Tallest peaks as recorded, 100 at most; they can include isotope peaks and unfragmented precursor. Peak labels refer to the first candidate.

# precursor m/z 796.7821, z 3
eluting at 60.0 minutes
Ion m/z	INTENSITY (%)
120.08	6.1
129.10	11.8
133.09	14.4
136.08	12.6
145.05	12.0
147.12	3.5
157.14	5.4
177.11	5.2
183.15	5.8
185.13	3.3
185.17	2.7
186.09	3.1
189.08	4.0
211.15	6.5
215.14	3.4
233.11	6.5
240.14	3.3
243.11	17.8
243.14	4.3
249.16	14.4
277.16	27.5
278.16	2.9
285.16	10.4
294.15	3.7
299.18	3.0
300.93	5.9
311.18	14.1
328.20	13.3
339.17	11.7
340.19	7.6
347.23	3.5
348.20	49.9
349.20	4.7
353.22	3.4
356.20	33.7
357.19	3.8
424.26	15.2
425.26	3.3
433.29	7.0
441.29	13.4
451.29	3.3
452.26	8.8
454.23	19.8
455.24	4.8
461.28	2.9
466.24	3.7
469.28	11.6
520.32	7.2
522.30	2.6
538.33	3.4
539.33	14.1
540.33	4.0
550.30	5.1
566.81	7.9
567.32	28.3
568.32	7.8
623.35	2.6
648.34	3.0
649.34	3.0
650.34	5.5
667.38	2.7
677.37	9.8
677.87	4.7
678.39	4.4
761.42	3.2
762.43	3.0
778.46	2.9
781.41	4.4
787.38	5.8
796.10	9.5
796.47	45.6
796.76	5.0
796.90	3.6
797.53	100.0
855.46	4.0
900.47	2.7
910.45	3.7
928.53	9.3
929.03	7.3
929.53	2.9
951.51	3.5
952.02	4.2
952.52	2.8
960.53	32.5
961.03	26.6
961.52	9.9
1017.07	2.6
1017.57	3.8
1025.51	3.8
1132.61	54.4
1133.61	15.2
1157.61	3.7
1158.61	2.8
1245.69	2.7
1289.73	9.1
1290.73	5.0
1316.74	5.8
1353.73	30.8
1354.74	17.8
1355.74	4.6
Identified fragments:
b4: 356.20
y17 2+: 960.53
y12: 1353.73
internal PLENI: 567.32
y17 2+ iso1: 961.03
internal PLEN: 454.23
y12 iso1: 1354.74
internal GNA: 243.11
internal NIPV: 424.26
a5: 441.29
a4: 328.20
y1-H2O: 129.10
b4-NH3: 339.17
b5: 469.28
b3: 285.16
y17 2+ iso2: 961.52
y12 2+: 677.37
y17-CH4SO 2+: 928.53
y12-CH4SO: 1289.73
b5-NH3: 452.26
internal PLENI iso1: 568.32
internal PLE: 340.19
y17-CH4SO 2+ iso1: 929.03
y6: 787.38
y12-CH4SO iso1: 1290.73
internal PLEN iso1: 455.24
y12 2+ iso1: 677.87
y12 iso2: 1355.74
y17-H2O 2+ iso1: 952.02
y15 2+: 855.46
b10-H2O: 1017.57
y10: 1157.61
y2: 294.15
y1: 147.12
y17-H2O 2+: 951.51
internal NIPV iso1: 425.26
internal NAL: 299.18
y17-CH4SO 2+ iso2: 929.53
y17-H2O 2+ iso2: 952.52
y10 iso1: 1158.61
y7: 900.47
y18 2+: 1017.07
Suggested sequence: IGNALPLENIPVGTVIHNIEM[+15.9949]K
Conf.: 99%
Mods: oxidation on M21 | Mass error: +15.1 ppm | Source protein: Large ribosomal subunit protein uL2 (rplB, A0A2R7ZTP0) | Protein's organism: Carnobacterium divergens | Observed mass: 2387.324 Da | Order not fixed by the main ion series: I1-N3, P6-L7, E8-I10, P11-V12, G13-V15, H17-E20

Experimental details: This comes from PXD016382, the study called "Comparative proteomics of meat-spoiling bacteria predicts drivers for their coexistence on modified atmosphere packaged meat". The enzyme used for digestion was trypsin. Peptides were fragmented with HCD and the spectra were recorded on Q Exactive HF-X.